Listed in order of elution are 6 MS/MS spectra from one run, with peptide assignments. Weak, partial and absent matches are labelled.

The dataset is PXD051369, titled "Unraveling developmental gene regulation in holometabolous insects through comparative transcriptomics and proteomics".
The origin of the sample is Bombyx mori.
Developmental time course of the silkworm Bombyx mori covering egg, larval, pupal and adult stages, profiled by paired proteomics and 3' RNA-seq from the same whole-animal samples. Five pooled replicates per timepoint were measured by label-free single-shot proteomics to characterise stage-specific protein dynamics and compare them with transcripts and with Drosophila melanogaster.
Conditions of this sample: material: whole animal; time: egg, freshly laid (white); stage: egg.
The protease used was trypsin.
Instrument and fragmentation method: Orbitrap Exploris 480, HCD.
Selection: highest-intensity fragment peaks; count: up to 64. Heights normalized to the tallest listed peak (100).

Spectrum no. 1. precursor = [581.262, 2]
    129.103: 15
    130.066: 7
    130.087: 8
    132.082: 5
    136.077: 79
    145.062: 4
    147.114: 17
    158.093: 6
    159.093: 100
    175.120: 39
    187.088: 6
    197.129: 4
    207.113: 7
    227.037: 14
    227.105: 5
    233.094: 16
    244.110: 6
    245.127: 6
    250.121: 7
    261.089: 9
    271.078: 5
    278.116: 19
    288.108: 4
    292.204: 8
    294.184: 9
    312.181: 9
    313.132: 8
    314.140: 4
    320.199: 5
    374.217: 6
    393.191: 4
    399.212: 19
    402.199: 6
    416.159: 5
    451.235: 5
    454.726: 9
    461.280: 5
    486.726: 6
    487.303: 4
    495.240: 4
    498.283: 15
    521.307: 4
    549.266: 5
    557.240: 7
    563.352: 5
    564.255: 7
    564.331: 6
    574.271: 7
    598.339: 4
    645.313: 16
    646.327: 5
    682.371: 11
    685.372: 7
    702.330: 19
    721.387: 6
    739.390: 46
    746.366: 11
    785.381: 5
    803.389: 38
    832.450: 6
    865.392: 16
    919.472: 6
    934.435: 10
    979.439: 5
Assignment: N[+0.9840]GWGTM[+15.9949]VSHR
Estimated probability: 0.98
Fragment annotation: 145.06 is a(2) | 158.09 is y(1)-NH3 | 159.09 is Imm-W | 175.12 is y(1) | 312.18 is y(2) | 393.19 is y(7)-H2O^2 | 399.21 is y(3) | 402.20 is y(7)^2 | 416.16 is b(4) | 486.73 is y(8)-NH3^2 | 495.24 is y(8)^2 | 498.28 is y(4) | 549.27 is precursor-CH4SO^2 | 645.31 is y(5) | 682.37 is y(6)-CH4SO | 739.39 is y(7)-CH4SO | 746.37 is y(6) | 785.38 is y(7)-H2O | 803.39 is y(7)

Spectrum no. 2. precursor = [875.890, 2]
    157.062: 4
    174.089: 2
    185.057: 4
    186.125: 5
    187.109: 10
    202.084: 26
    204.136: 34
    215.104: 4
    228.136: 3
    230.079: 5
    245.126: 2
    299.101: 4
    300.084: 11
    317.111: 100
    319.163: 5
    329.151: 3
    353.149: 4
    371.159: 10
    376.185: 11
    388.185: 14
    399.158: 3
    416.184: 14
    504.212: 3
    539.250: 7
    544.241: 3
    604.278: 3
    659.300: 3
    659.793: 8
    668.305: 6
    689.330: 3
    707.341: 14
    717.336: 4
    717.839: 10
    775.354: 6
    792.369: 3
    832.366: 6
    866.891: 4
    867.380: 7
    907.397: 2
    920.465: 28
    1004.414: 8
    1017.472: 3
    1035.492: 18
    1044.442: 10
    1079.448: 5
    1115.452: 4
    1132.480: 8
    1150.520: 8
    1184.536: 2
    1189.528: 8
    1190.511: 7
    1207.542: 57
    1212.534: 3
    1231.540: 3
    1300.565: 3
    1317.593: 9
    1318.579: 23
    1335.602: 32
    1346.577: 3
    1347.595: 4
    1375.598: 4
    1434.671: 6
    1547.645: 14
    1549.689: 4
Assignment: SNDVQGDDGRPAYGDGK
Estimated probability: 0.99
Fragment annotation: 174.09 is a(2) | 185.06 is b(2)-NH3 | 186.13 is y(2)-H2O | 187.11 is y(2)-NH3 | 202.08 is b(2) | 204.14 is y(2) | 215.10 is int DV | 228.14 is int VQ | 230.08 is int ND | 299.10 is b(3)-H2O | 300.08 is b(3)-NH3 | 317.11 is b(3) | 319.16 is y(3) | 376.19 is y(4) | 388.19 is a(4) | 399.16 is b(4)-NH3 | 416.18 is b(4) | 504.21 is int PAYGD | 539.25 is y(5) | 544.24 is b(5) | 604.28 is y(12)^2 | 659.30 is y(13)-H2O^2 | 659.79 is y(13)-NH3^2 | 668.31 is y(13)^2 | 689.33 is y(7)-H2O | 707.34 is y(7) | 717.84 is y(14)^2 | 775.35 is y(15)^2 | 866.89 is precursor-H2O^2 | 867.38 is precursor-NH3^2 | 920.47 is y(9) | 1017.47 is y(10)-H2O | 1035.49 is y(10) | 1044.44 is b(10) | 1150.52 is y(11) | 1184.54 is a(12) | 1189.53 is y(12)-H2O | 1190.51 is y(12)-NH3 | 1207.54 is y(12) | 1212.53 is b(12) | 1317.59 is y(13)-H2O | 1318.58 is y(13)-NH3 | 1335.60 is y(13) | 1347.60 is a(13) | 1375.60 is b(13) | 1434.67 is y(14) | 1547.65 is b(15) | 1549.69 is y(15)

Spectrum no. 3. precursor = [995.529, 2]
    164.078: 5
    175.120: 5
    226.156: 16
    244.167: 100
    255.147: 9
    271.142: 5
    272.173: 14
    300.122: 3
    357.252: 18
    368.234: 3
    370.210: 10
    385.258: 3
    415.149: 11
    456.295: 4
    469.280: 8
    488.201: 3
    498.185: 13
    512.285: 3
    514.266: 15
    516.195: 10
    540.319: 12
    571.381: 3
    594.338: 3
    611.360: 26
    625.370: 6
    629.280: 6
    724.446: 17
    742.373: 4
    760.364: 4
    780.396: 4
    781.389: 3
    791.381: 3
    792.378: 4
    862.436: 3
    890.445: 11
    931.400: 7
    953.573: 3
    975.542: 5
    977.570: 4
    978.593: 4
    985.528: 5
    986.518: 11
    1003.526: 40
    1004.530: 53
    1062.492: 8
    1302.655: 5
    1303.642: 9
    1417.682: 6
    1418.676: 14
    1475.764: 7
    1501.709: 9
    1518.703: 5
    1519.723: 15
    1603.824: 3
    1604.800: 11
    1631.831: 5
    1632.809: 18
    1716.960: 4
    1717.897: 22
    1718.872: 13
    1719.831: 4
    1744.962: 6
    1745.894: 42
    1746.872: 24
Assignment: RIEDYNVLPSDDTILPK at M+2
Estimated probability: 0.99
Fragment annotation: 226.16 is y(2)-H2O | 244.17 is y(2) | 300.12 is int PSD | 357.25 is y(3) | 415.15 is int PSDD | 514.27 is b(4) | 516.20 is int PSDDT | 571.38 is y(5) | 629.28 is int PSDDTI | 791.38 is b(6) | 792.38 is b(6) 13C | 890.45 is b(7) | 985.53 is y(9) | 986.52 is b(8)-NH3 | 1003.53 is b(8) | 1004.53 is b(8) 13C | 1302.66 is b(11) | 1417.68 is b(12) | 1418.68 is b(12) 13C | 1501.71 is b(13)-NH3 | 1518.70 is b(13) | 1631.83 is b(14) | 1718.87 is y(15)

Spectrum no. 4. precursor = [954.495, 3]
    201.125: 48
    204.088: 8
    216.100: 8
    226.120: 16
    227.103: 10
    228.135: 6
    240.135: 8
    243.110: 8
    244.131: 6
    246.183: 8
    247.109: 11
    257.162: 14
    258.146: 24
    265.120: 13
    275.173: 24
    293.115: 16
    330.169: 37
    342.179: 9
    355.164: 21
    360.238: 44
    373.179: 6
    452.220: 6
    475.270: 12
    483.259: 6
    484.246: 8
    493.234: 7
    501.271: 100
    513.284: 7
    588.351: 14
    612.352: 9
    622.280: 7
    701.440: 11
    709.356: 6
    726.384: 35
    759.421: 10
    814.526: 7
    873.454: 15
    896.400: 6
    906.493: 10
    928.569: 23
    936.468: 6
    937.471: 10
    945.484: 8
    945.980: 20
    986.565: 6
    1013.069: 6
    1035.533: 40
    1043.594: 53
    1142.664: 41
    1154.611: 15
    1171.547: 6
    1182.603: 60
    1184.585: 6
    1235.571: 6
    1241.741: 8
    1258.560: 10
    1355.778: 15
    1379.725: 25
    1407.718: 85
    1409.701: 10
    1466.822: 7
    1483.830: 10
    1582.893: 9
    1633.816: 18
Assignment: SLEYESQGQGSIVQNVVNNLIIDK[+58.0055]R
Estimated probability: 0.35
Alternative assignments: other, probability 0.65
Fragment annotation: 201.13 is b(2) | 240.14 is int GSI-H2O | 243.11 is int GQG | 258.15 is int GSI | 330.17 is b(3) | 342.18 is int VQN | 493.23 is b(4) | 622.28 is b(5) | 1013.07 is y(18)^2 | 1043.59 is y(8) | 1142.66 is y(9) | 1241.74 is y(10) | 1355.78 is y(11) | 1466.82 is y(12)-NH3 | 1483.83 is y(12) | 1582.89 is y(13)

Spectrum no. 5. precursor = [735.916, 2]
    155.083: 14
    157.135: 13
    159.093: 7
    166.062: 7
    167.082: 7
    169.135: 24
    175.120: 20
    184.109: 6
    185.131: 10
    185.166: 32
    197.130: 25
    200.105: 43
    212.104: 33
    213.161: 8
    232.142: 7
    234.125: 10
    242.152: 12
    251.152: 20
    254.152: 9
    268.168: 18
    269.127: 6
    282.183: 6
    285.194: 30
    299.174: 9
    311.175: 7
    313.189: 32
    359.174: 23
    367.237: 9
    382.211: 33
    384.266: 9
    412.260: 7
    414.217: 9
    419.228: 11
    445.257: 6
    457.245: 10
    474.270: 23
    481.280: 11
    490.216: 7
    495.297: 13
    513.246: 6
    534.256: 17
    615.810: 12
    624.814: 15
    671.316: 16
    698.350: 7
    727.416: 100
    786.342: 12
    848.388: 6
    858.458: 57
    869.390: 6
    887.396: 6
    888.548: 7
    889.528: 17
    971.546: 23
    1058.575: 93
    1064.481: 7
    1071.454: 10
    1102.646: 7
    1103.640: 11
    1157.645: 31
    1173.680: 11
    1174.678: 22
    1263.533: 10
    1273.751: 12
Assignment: AGALVSIMPGVPTTR at M+1
Estimated probability: 0.99
Fragment annotation: 155.08 is int PG | 157.14 is int AL-CO | 169.14 is int VP-CO | 175.12 is y(1) | 185.13 is int AL | 185.17 is int LV-CO | 197.13 is int VP | 200.11 is b(3) | 213.16 is int LV | 242.15 is int GAL | 254.15 is int PGV | 285.19 is a(4) | 313.19 is b(4) | 384.27 is a(5) | 412.26 is b(5) | 457.25 is y(4)-NH3 | 474.27 is y(4) | 481.28 is b(6)-H2O | 727.42 is y(7) | 858.46 is y(8) | 971.55 is y(9) | 1058.58 is y(10) | 1157.65 is y(11)

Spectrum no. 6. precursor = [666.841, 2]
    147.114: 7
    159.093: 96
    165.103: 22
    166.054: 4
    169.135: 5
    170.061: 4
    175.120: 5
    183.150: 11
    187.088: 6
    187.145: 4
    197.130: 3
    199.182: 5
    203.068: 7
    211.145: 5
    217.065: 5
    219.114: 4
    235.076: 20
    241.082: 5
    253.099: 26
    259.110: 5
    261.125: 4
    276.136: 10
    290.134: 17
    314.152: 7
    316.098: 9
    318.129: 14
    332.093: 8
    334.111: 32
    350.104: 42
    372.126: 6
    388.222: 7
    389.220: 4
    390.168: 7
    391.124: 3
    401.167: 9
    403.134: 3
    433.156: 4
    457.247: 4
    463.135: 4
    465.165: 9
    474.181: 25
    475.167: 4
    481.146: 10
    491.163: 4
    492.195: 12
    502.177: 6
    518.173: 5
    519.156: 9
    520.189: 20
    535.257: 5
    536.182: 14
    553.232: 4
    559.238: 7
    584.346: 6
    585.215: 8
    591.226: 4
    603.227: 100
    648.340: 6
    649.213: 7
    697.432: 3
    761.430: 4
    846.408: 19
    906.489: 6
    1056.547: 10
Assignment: FQPLPYEYFK at M+1
Estimated probability: 0.35
Alternative assignments: other, probability 0.65
Fragment annotation: 147.11 is y(1) | 259.11 is b(2)-NH3 | 276.14 is b(2) | 457.25 is y(3) | 846.41 is y(6) | 1056.55 is y(8)